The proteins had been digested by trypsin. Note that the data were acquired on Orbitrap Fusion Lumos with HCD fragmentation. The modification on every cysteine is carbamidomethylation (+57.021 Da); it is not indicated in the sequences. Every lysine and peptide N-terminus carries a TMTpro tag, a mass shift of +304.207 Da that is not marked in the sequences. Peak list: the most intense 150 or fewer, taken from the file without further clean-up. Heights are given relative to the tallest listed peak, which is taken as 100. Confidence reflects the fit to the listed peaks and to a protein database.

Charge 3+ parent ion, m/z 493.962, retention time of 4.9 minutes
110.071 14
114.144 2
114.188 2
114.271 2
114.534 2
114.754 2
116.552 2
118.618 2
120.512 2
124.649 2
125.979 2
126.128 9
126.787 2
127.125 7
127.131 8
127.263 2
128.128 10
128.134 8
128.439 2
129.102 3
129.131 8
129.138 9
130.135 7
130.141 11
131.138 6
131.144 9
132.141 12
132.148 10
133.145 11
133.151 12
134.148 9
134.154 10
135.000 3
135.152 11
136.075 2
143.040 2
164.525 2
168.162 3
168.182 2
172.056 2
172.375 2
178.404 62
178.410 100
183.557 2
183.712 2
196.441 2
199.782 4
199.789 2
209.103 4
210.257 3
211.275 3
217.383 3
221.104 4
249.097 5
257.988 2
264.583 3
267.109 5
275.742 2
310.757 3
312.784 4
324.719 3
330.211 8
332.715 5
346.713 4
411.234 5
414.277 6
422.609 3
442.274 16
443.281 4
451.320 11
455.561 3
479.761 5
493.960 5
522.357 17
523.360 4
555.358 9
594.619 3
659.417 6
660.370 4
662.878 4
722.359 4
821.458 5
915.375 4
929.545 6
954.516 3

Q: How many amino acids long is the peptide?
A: It contains 7 residues.

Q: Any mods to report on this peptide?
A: No modification to report.

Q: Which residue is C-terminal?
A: K = lysine.

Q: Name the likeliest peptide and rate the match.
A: HIHEHAK - 0.99

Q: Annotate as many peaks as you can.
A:
y2	522.357
b1	442.274
immonium H	110.071
reporter	133.151
reporter	132.141
reporter	130.141
reporter	135.152
reporter	133.145
y1	451.320
reporter	132.148
reporter	134.154
reporter	128.128
reporter	131.144
b2	555.358
reporter	126.128
reporter	129.138
reporter	134.148
reporter	129.131
reporter	128.134
y3++	330.211
reporter	127.131
reporter	130.135
reporter	127.125
a1	414.277
reporter	131.138
y3	659.417
precursor+++	493.960
b4	821.458
b5++	479.761
b4++	411.234
b3++	346.713
y2 isotope	523.360
b1 isotope	443.281

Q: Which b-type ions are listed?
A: b1, b2, b3, b4 and b5.

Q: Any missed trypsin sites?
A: Count: 0.

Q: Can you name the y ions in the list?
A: y1, y2 and y3.

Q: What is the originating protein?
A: Ubiquitin carboxyl-terminal hydrolase 22 (USP22, Q9UPT9), residues 89 to 95.